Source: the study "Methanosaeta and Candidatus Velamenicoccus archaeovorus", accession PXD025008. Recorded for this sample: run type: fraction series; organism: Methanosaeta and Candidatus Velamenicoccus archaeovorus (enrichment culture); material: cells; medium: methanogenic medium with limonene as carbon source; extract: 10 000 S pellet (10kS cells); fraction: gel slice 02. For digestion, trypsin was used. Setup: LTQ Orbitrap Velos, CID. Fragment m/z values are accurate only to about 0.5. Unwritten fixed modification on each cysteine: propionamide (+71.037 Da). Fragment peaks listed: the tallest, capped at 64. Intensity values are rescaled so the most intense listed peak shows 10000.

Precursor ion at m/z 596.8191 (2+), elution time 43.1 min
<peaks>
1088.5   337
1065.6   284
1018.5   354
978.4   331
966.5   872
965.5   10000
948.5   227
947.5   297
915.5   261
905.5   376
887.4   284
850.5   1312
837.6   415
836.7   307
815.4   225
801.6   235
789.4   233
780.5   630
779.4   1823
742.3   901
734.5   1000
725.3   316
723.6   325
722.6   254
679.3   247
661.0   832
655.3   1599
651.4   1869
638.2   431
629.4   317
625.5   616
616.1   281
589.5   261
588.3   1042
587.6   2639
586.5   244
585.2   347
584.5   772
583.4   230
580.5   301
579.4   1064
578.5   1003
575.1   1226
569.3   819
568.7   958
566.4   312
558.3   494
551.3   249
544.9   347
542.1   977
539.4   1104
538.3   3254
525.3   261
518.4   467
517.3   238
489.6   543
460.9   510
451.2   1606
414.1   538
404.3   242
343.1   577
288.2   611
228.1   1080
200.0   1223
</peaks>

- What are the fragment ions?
  y2 +LR at 288.2, y3 +Y at 451.2, y4 +S at 538.3, y5 +I at 651.4, y6 +Q at 779.4, y7 +A at 850.5, y8 +D at 965.5, b2 +NI at 228.1, b3 +D at 343.1, b4 +A at 414.1, b6 +QI at 655.3, b7 +S at 742.3, b8 +Y at 905.5, b9 +L at 1018.5, y8-H2O at 947.5, b6-NH3 at 638.2, b7-NH3 at 725.3, b8-H2O at 887.4, a2 at 200.0, p-H2O++ at 587.6, y4 13C at 539.4, y6 13C at 780.5, y8 13C at 966.5

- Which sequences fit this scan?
  NIDAQISYLR
P(correct): 99%

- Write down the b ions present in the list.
  b2, b3, b4, b6, b7, b8 and b9.

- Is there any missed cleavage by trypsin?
  No, none.